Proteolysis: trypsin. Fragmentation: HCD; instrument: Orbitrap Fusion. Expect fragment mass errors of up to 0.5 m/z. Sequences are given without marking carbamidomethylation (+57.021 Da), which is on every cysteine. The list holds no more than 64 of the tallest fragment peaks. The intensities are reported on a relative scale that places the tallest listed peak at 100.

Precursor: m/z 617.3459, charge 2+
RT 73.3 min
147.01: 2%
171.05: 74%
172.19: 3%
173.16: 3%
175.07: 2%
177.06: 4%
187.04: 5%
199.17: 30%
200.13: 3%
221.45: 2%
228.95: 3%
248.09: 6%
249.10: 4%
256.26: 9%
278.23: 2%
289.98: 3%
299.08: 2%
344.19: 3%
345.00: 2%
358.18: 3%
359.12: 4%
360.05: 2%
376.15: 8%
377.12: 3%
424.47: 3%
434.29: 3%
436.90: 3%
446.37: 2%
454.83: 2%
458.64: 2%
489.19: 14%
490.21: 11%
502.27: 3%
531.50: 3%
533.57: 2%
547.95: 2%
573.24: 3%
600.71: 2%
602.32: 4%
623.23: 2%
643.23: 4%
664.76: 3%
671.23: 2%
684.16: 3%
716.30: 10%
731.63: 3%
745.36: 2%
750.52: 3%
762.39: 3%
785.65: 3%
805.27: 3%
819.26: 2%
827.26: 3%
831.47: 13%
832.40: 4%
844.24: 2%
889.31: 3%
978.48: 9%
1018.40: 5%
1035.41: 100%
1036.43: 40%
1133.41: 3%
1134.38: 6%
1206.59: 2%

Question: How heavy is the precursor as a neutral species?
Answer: 1232.677 Da [(m/z − 1.00728) × 2].

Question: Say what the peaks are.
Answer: 147.01: y1 +K | 248.09: y2 +T | 376.15: y3 +Q | 489.19: y4 +L | 602.32: y5 +I | 716.30: y6 +N | 831.47: y7 +D | 978.48: y8 +F | 1035.41: y9 +G | 199.17: b2 +VV | 256.26: b3 +G | 745.36: b7 | 358.18: y3-H2O | 1018.40: y9-NH3 | 171.05: a2 | 377.12: y3 iso1 | 832.40: y7 iso1 | 1036.43: y9 iso1

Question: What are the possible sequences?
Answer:
1. VVGFDNILQTK, 0.99

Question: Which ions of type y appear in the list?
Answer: y1, y2, y3, y4, y5, y6, y7, y8 and y9.

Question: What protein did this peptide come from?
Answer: 16S rRNA (cytosine(967)-C(5))-methyltransferase (sun, D6GS87), residues 208 to 218.

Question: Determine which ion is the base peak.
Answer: The annotation at m/z 1035.41 is y9, which stands for the last 9 residues (GFDNILQTK), charge 1+.

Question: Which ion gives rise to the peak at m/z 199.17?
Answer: You are looking at b2 at m/z 199.17, which corresponds to the first 2 residues (VV), charge 1+.